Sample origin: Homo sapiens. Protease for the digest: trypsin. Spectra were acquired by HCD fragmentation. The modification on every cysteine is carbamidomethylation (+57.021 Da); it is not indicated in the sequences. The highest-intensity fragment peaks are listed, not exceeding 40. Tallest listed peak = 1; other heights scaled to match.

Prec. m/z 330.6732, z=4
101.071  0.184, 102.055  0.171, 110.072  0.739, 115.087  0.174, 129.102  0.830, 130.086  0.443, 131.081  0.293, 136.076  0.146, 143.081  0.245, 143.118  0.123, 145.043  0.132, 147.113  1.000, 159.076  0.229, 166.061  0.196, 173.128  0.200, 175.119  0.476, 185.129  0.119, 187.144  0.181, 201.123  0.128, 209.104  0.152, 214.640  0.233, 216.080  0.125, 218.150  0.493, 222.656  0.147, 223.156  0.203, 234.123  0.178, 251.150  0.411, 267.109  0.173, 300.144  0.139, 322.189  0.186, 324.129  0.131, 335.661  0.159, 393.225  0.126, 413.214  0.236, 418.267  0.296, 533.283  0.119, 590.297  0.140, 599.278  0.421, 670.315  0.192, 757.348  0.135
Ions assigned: 147.113 -> y1 +K; 413.214 -> y3 +HE; 599.278 -> y5 +GE; 300.144 -> y5^2+; 670.315 -> y6 +A; 335.661 -> y6^2+; 757.348 -> y7 +S; 129.102 -> y1-H2O; 130.086 -> y1-NH3; 322.189 -> internal-LHA; 324.129 -> internal-GEH; 393.225 -> internal-LHAA; 102.055 -> immonium E; 110.072 -> immonium H
Shortlist:
1) VLHAAASAGEHEK - 90%
PTMs: none; Formula: C56H90N18O19; Monoisotopic mass: 1318.6630 Da; Error: +0.6 ppm; Intensity explained: 47%; From protein: Chromosome transmission fidelity protein 18 homolog (CHTF18, Q8WVB6)